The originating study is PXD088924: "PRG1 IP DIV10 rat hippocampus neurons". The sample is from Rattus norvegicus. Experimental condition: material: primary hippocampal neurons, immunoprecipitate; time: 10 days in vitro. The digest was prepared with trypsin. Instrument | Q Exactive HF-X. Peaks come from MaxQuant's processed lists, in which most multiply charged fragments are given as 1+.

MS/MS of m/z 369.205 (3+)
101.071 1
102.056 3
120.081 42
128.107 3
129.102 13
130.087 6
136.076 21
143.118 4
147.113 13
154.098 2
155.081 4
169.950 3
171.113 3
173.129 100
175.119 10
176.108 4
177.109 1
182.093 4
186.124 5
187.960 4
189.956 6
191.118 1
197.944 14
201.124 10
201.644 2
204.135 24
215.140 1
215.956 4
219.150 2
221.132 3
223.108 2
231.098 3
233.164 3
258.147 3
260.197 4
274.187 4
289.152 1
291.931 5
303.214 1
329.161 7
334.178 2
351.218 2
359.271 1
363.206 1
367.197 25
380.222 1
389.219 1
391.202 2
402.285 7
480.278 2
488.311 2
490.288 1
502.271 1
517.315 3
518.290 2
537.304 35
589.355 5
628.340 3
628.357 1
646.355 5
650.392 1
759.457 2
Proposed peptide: QAFLEDVRK
Match probability: 99%
Mods: none
Formula: C49H80N14O15
Calculated mass: 1104.5928 Da
Explained intensity: 25%
Bonds covered: 6 of 8
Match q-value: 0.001
Measured neutral mass: 1104.593 Da
Order not fixed by the main ion series: Q1-F3
Interpreted peaks: 101.07 a1+, 102.06 imm. E, 120.08 imm. F, 129.10 y1-H2O+, 130.09 y1-NH3+, 147.11 y1+, 182.09 b2-H2O+, 201.64 y3++, 303.21 y2+, 329.16 b3-H2O+, 363.21 precursor-H2O+++, 380.22 y6++, 402.29 y3+, 480.28 y8-H2O++, 517.32 y4+, 628.34 y5-H2O+, 646.36 y5+